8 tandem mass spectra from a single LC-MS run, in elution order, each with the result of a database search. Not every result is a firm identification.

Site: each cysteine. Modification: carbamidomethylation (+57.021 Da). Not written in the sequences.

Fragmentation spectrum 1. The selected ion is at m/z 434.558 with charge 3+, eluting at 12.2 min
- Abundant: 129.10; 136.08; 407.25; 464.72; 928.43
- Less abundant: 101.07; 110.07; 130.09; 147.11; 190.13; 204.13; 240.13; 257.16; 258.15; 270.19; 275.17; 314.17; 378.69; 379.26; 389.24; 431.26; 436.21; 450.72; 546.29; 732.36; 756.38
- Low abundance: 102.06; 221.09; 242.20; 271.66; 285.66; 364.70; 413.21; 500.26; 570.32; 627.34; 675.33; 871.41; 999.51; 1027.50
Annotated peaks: imm. Q (101.07) | imm. E (102.06) | imm. H (110.07) | y1-H2O (129.10) | y1-NH3 (130.09) | imm. Y (136.08) | y1 (147.11) | b3++ (204.13) | int YG (221.09) | a2 (242.20) | y2-H2O (257.16) | y2-NH3 (258.15) | b2 (270.19) | y2 (275.17) | b4++ (285.66) | b5++ (314.17) | b6++ (378.69) | a3 (379.26) | b3-H2O (389.24) | b3 (407.25) | y4 (431.26) | b7++ (436.21) | b8++ (464.72) | y5 (546.29) | b4 (570.32) | b5 (627.34) | y6 (675.33) | y7 (732.36) | b6 (756.38) | b7 (871.41) | b8 (928.43) | a9 (999.51) | b9 (1027.50)
Top candidate: RLHYGEN(+0.98)GVQK
Estimated probability: 99%
Chemical formula: C56H88N18O18
Monoisotopic mass: 1300.6524 Da
Share of listed intensity explained: 90%
Taxon: Homo sapiens

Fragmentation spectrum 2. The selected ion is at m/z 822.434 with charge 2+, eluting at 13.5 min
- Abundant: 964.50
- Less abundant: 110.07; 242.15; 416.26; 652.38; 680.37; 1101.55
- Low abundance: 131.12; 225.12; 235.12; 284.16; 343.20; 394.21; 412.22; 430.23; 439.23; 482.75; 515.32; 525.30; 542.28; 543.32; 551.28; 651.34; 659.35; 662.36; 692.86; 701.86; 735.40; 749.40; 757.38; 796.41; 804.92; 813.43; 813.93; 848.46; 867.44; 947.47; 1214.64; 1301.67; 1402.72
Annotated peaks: imm. H (110.07) | b2-NH3 (225.12) | int HP (235.12) | b2 (242.15) | b3 (343.20) | b4-H2O (412.22) | y3 (416.26) | b4 (430.23) | int TSLH (439.23) | y8++ (482.75) | a5 (515.32) | b5-H2O (525.30) | y9-H2O++ (542.28) | b5 (543.32) | y9++ (551.28) | y11++ (651.34) | a6 (652.38) | y5 (659.35) | b6-H2O (662.36) | b6 (680.37) | b12++ (692.86) | y12++ (701.86) | b13++ (749.40) | y13-NH3++ (757.38) | y6 (796.41) | prec-H2O++ (813.43) | prec-NH3++ (813.93) | b8 (848.46) | y7 (867.44) | y8-NH3 (947.47) | y8 (964.50) | y9 (1101.55) | y10 (1214.64) | y11 (1301.67) | y12 (1402.72)
Top candidate: LQTSLHPAHQDRLQ
Estimated probability: 99%
Chemical formula: C70H114N24O22
Monoisotopic mass: 1642.8540 Da
Share of listed intensity explained: 96%
Taxon: Homo sapiens

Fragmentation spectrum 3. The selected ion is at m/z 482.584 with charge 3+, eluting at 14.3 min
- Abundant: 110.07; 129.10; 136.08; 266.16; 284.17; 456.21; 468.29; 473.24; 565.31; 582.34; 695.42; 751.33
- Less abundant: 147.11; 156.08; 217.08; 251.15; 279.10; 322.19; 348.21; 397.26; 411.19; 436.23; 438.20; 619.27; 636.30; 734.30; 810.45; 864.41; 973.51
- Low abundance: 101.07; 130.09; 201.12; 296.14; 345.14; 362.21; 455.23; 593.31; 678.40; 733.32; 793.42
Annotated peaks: imm. Q (101.07) | imm. H (110.07) | y1-H2O (129.10) | y1-NH3 (130.09) | imm. Y (136.08) | y1 (147.11) | int SQ(+0.98) (217.08) | int LH (251.15) | y2-H2O (266.16) | int YD (279.10) | y2 (284.17) | int ALH (322.19) | int SQ(+0.98)Q (345.14) | y6++ (348.21) | y3 (397.26) | int NALH (436.23) | b4-H2O (455.23) | b4-NH3 (456.21) | y4 (468.29) | b4 (473.24) | y5-NH3 (565.31) | y5 (582.34) | b5-NH3 (619.27) | b5 (636.30) | y6-NH3 (678.40) | y6 (695.42) | b6-H2O (733.32) | b6-NH3 (734.30) | b6 (751.33) | y7-NH3 (793.42) | y7 (810.45) | b7 (864.41) | y8 (973.51)
Top candidate: KSQ(+0.98)QYDLNALHK
Estimated probability: 55%
Other possibilities: KSQQ(+0.98)YDLNALHK [45%]
The peaks do not settle the modification site.

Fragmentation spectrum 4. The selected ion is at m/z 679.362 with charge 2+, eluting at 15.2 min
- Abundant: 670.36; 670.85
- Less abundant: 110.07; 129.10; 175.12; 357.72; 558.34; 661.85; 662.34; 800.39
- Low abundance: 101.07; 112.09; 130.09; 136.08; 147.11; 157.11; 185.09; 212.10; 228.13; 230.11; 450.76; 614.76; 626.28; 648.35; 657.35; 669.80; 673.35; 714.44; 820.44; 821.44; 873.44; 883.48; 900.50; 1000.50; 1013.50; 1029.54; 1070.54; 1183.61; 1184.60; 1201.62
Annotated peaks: imm. Q (101.07) | imm. R-NH3 (112.09) | y1-H2O (157.11) | y1 (175.12) | int QT-H2O (212.10) | int QT (230.11) | y5 (558.34) | prec-H2O++ (670.36) | prec-NH3++ (670.85) | y6 (673.35) | b7 (800.39) | y8 (873.44) | b9 (1013.50) | b10 (1070.54) | b11 (1183.61) | y11-NH3 (1184.60) | y11 (1201.62)
Top candidate: RQTVEADVNGLR
Estimated probability: 99%
Chemical formula: C55H96N20O20
Monoisotopic mass: 1356.7110 Da
Share of listed intensity explained: 61%
Taxon: Homo sapiens

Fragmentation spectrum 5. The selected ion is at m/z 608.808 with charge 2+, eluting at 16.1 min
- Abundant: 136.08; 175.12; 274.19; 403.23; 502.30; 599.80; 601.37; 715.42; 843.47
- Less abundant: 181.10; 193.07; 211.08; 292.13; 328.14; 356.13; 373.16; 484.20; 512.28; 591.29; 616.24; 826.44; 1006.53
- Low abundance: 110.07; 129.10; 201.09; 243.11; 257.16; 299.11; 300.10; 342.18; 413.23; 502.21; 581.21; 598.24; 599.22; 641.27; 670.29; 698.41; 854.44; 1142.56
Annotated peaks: imm. H (110.07) | imm. Y (136.08) | y1 (175.12) | b2-H2O (193.07) | b2 (211.08) | int QN (243.11) | y2-NH3 (257.16) | y2 (274.19) | int YQ (292.13) | int QNV (342.18) | b3-H2O (356.13) | y3 (403.23) | b4-H2O (484.20) | b4 (502.21) | y4 (502.30) | b5-H2O (598.24) | b5-NH3 (599.22) | prec-H2O++ (599.80) | y5 (601.37) | b5 (616.24) | y6 (715.42) | y7-NH3 (826.44) | y7 (843.47) | y8 (1006.53) | y9-NH3 (1142.56)
Top candidate: GH(+15.99)YQNVVEVR
Estimated probability: 75%

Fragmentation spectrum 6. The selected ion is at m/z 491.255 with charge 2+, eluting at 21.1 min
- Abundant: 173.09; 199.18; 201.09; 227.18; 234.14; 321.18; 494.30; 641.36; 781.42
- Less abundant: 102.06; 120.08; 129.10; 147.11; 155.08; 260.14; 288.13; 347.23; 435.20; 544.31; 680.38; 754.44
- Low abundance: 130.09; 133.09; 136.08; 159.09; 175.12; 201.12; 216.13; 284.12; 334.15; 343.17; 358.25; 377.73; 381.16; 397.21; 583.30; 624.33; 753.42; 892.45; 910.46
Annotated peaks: imm. E (102.06) | imm. F (120.08) | y1-H2O (129.10) | y1-NH3 (130.09) | y1 (147.11) | imm. W (159.09) | a2 (173.09) | b2 (201.09) | int LS (201.12) | y2-H2O (216.13) | y2 (234.14) | int TW-CO (260.14) | b3-H2O (284.12) | int TW (288.13) | int WF (334.15) | y3 (347.23) | int TWF (435.20) | y4 (494.30) | y5 (680.38) | y6 (781.42) | y7-H2O (892.45) | y7 (910.46)
Top candidate: AETWFLSK
Estimated probability: 99%
Chemical formula: C47H68N10O13
Monoisotopic mass: 980.4967 Da
Share of listed intensity explained: 55%
Taxon: Homo sapiens

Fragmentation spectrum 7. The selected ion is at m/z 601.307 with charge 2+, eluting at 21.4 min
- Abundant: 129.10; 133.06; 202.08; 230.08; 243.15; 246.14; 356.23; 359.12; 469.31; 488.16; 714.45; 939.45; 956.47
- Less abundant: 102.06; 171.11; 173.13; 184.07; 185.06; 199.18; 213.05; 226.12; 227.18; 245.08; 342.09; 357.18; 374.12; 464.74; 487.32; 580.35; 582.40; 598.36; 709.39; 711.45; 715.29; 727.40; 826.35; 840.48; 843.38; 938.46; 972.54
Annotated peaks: imm. E (102.06) | y2 (133.06) | int LG (171.11) | int LL-CO (199.18) | a2 (202.08) | b2-NH3 (213.05) | int LL (227.18) | b2 (230.08) | int NK (243.15) | int DE (245.08) | y3 (246.14) | b3-NH3 (342.09) | int LNK (356.23) | int ELN (357.18) | b3 (359.12) | int DEE (374.12) | int LNKL (469.31) | y5 (487.32) | b4 (488.16) | y7 (714.45) | b6 (715.29) | b7 (843.38) | b8-H2O (938.46) | b8-NH3 (939.45) | b8 (956.47) | y9 (972.54)
Top candidate: NDEELNKLLGG
Estimated probability: 99%
Chemical formula: C50H84N14O20
Monoisotopic mass: 1200.5986 Da
Share of listed intensity explained: 75%

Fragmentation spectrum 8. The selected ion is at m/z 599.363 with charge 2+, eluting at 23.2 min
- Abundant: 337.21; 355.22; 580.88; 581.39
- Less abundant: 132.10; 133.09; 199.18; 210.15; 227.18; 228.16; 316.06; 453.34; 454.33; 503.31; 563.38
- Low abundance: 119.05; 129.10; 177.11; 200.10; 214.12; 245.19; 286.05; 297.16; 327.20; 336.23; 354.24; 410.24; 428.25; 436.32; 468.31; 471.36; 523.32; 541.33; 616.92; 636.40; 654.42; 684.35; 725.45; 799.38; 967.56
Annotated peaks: y1 (132.10) | a2 (199.18) | b2 (227.18) | y4-H2O (327.20) | b6-H2O (523.32) | b6 (541.33) | b7-H2O (636.40) | b7 (654.42) | b8 (725.45) | b11 (967.56)
Top candidate: LLGGVTIAQGGVL
Estimated probability: 99%
Chemical formula: C54H96N14O16
Monoisotopic mass: 1196.7129 Da
Share of listed intensity explained: 18%

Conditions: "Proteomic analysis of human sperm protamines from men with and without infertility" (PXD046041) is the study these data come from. Sample from Homo sapiens. Conditions of this sample: material: sperm; extract: acid-extracted protamines, gel bands of protamine 1 and 2. enzyme=trypsin. Tandem mass spectra were obtained on Orbitrap Fusion Lumos.